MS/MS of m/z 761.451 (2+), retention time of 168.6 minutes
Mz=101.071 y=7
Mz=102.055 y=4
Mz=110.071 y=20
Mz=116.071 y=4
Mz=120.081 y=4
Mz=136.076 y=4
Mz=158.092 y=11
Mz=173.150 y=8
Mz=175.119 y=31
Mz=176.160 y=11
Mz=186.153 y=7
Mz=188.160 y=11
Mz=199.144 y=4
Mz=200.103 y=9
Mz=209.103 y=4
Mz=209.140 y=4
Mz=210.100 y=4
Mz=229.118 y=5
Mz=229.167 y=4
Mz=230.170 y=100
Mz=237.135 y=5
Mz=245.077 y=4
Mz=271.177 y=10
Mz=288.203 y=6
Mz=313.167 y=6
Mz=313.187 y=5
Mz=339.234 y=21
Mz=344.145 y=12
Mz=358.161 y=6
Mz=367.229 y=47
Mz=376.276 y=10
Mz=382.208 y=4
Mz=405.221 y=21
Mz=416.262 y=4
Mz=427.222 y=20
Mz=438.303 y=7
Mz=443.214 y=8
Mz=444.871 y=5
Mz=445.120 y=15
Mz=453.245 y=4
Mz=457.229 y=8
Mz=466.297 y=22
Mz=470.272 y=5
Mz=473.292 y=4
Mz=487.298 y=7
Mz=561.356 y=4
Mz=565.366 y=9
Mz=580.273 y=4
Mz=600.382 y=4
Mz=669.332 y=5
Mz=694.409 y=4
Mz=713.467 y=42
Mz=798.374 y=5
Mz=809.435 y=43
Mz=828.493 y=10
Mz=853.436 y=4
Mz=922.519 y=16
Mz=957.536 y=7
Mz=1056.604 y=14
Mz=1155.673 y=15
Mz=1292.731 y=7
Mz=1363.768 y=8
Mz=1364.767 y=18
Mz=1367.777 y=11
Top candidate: [TMT6plex]-HVVEDLIAQIR
Confidence: almost certain
Next best: none close
Modified residues: a TMT 6/10/11-plex tag on the N-terminus
Formula: C65[13C]4H117N18[15N]O19
Bonds covered: 10 of 10
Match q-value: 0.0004
Source protein: Neprilysin (MME, P08473)
Neutral mass: 1520.887 Da
Order not shown by the fragments: none
Explained peaks:
175.119,y1
288.203,y2
416.262,y3
487.298,y4
600.382,y5
713.467,y6
828.493,y7
957.536,y8
1056.604,y9
1155.673,y10
367.229,b1
466.297,b2
565.366,b3
694.409,b4
809.435,b5
405.221,b5²⁺
922.519,b6
158.092,y1-NH3
271.177,y2-NH3
470.272,y4-NH3
339.234,a1
438.303,a2
199.144,VV internal
200.103,AQ internal
229.118,VE internal
245.077,ED internal
313.187,IAQ internal
344.145,VED internal
358.161,EDL internal
443.214,VVED internal
457.229,VEDL internal
101.071,immonium Q
102.055,immonium E
110.071,immonium H
230.170,intact tag

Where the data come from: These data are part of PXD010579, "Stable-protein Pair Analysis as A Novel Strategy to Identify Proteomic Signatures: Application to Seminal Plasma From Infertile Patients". This one is from Homo sapiens. The sample: material: seminal plasma. Proteins were digested with trypsin. Mass spectrometer: LTQ Orbitrap Velos. Fragmentation method: HCD.